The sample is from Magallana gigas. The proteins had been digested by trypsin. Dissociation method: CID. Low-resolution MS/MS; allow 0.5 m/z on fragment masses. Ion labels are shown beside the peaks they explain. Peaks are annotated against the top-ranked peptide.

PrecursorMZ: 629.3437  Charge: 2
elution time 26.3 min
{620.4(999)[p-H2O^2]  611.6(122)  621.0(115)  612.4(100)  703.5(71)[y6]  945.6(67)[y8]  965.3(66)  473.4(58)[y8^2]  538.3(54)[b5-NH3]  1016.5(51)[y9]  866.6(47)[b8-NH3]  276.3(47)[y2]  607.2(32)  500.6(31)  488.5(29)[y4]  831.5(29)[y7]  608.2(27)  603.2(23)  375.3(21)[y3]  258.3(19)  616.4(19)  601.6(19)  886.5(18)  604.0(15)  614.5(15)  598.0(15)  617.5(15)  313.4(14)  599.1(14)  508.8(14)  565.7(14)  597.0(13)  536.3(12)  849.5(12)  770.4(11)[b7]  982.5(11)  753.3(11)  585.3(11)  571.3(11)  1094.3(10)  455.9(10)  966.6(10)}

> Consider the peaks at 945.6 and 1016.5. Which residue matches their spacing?
It works out to 70.9, which fits alanine (A) (residue mass 71.0).

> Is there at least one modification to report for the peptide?
No, there is none to report.

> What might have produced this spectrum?
QLANQSQLVEK (very high)

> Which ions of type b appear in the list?
b7.